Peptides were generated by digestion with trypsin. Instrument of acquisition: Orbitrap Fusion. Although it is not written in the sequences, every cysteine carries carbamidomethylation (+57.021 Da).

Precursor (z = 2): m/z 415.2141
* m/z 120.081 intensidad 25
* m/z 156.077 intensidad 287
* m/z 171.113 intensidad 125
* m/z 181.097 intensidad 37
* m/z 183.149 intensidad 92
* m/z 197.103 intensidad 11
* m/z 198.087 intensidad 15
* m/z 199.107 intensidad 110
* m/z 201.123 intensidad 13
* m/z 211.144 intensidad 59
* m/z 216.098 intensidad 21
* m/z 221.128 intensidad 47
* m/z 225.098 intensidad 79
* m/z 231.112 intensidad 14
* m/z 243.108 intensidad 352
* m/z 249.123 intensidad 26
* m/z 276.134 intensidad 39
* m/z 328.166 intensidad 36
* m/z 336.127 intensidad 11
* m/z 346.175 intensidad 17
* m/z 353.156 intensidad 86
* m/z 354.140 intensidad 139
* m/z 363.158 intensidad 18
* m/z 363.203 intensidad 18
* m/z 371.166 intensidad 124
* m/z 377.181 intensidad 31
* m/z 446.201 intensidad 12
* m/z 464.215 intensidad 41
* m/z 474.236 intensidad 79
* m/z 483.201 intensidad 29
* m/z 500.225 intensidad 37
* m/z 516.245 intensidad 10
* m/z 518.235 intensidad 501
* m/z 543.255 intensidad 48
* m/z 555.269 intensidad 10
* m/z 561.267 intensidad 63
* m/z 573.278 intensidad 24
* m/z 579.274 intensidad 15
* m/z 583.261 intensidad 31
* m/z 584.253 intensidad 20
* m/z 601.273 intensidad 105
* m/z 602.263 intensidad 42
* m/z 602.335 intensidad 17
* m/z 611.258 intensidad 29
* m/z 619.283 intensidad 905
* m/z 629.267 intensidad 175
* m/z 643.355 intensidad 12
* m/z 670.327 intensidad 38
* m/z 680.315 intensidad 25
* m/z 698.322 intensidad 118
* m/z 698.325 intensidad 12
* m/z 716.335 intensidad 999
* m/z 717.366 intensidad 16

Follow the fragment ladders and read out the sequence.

Precursor m/z 415.2141, charge 2+, neutral mass 828.414 Da.

y ions: C-terminus first, starting mass water plus a proton (19.018):
y1 156.077: +137.059 = H
y2 243.108: +87.031 = S
y3 371.166: +128.058 = Q
y4 518.235: +147.069 = F
y5 619.283: +101.048 = T
y6 716.335: +97.052 = P
Spacing between the final y ion and MH+: 113.09 = L/I

Sequence matched: LPTFQSH (theoretical mass 828.413 Da). The masses do not tell L from I, so that choice is not read from the ladders.

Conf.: 99%
Fragment assignments: 156.077: y1, 243.108: y2, 371.166: y3, 518.235: y4, 619.283: y5, 716.335: y6, 211.144: b2, 225.098: y2-H2O, 353.156: y3-H2O, 354.140: y3-NH3, 500.225: y4-H2O, 601.273: y5-H2O, 698.325: y6-H2O, 183.149: a2, 171.113: int. PT-CO, 181.097: int. PT-H2O, 198.087: int. QS-H2O, 199.107: int. PT, 216.098: int. QS, 221.128: int. TF-CO, 231.112: int. TF-H2O, 249.123: int. TF, 276.134: int. FQ, 328.166: int. PTF-H2O, 346.175: int. PTF, 377.181: int. TFQ, 464.215: int. TFQS, 474.236: int. PTFQ, 561.267: int. PTFQS, 120.081: immonium F